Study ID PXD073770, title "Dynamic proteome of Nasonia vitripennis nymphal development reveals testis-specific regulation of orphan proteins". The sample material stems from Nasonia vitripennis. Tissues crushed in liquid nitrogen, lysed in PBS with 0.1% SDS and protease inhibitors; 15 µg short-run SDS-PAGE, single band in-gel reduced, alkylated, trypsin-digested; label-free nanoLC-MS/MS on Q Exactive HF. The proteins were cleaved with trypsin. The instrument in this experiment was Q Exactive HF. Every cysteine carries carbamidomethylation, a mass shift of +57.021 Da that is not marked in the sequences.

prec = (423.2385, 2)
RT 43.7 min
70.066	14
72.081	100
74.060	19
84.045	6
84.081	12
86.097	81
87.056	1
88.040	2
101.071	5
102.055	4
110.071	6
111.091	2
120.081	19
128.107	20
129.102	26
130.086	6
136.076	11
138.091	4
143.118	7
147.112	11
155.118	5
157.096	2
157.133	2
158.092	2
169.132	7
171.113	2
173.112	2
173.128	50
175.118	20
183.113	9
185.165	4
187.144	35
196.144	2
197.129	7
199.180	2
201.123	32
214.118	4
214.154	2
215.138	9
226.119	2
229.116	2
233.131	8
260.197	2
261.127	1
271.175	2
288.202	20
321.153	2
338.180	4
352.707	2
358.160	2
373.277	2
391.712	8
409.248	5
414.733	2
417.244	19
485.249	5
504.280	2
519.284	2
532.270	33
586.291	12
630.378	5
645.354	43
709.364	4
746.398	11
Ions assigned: {"y1 +R": 175.118, "y2 +L": 288.202, "y3 +E": 417.244, "y4 +D": 532.270, "y5 +L": 645.354, "y6 +T": 746.398, "b2 +VT": 201.123, "y1-NH3": 158.092, "y2-NH3": 271.175, "b2-H2O": 183.113, "a2": 173.128, "int. TL-CO": 187.144, "int. TL-H2O": 197.129, "int. TL": 215.138, "int. LD": 229.116, "int. LDE": 358.160, "imm(V)": 72.081, "imm(T)": 74.060, "imm(E-H2O)": 84.045, "imm(L/I)": 86.097, "imm(D)": 88.040, "imm(E)": 102.055}
Assignment: VTLDELR
Certainty: 99%
Modified residues: none
Precursor error: -3.5 ppm
Matched intensity: 67%
Bonds covered: 6 of 6
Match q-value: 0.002
Neutral mass: 844.462 Da